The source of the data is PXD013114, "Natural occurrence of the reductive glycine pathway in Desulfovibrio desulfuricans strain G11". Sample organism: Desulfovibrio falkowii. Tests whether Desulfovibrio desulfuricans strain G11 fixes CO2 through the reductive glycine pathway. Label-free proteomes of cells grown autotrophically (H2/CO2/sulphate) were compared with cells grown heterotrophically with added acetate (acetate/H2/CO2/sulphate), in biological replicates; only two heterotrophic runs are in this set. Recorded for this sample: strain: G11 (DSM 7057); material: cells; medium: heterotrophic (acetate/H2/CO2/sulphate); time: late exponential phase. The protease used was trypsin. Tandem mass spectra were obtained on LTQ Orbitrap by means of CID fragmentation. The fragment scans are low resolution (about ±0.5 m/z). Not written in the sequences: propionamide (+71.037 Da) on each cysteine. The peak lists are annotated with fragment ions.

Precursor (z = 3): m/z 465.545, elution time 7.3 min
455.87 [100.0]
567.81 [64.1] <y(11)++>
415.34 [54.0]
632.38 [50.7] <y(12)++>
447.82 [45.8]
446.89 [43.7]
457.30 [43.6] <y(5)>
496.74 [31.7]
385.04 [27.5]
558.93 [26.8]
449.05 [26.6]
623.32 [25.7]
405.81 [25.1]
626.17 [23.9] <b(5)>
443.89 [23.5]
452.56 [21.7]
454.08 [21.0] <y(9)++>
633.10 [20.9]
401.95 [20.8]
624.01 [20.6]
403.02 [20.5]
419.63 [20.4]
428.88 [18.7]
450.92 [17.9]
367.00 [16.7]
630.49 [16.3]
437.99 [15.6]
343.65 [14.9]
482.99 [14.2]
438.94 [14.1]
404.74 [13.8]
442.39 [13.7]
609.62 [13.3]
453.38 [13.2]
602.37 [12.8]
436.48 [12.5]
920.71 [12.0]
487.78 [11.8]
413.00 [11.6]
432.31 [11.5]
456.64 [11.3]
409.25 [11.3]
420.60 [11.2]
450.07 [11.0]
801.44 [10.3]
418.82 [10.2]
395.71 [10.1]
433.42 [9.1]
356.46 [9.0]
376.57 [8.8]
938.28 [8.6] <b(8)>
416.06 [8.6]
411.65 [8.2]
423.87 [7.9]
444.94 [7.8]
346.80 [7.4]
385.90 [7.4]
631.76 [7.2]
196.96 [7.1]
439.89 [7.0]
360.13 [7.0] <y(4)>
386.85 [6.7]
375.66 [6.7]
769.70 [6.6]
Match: MENNHPNTPAGGR, confident
Modified residues: none
Molecular formula: C55H87N21O20S
Monoisotopic mass: 1393.6157 Da
Backbone bonds with an ion: 6 of 12
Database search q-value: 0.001
Neutral mass: 1393.613 Da
Residues the ladder does not order: P6-T8, A10-R13